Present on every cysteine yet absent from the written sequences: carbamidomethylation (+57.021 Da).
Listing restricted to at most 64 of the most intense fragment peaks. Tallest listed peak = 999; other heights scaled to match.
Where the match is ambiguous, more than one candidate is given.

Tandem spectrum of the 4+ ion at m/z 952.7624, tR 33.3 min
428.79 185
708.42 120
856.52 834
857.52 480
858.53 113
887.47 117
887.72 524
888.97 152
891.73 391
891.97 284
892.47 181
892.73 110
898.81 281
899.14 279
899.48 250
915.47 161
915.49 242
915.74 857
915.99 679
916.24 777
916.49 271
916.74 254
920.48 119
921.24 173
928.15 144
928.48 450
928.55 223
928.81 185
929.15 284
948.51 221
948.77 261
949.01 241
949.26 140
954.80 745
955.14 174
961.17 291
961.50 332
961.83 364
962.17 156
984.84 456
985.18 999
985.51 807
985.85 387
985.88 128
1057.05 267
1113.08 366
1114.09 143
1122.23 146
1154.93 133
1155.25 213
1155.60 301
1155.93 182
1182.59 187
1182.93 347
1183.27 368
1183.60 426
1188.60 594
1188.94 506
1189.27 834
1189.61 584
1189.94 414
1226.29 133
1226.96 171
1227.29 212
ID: VKDVRWPTETDVSSAKNVVLPTETEVAPAKDVTLL 0.90
Modified residues: none
Formula: C169H279N43O56
Theoretical neutral mass: 3807.0306 Da
Mass error: -2.6 ppm
Matched intensity: 23%
Bonds covered: 8 of 34
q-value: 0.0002
Measured neutral mass: 3807.020 Da
Order not fixed by the main ion series: V1-V18, P21-T24, P28-T33
Annotated peaks:
985.18	b27^3+
856.52	y8
1188.94	b33^3+
857.52	y8 13C
928.48	b25^3+
1113.08	b20^2+
961.50	b26^3+
1155.60	y11
898.81	y17^2+
1057.05	b19^2+
428.79	y8^2+

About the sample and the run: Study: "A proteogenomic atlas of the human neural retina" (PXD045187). Species: Homo sapiens. The sample was digested using chymotrypsin. The instrument in this experiment was timsTOF Pro 2. Fragment m/z values are accurate only to about 0.5.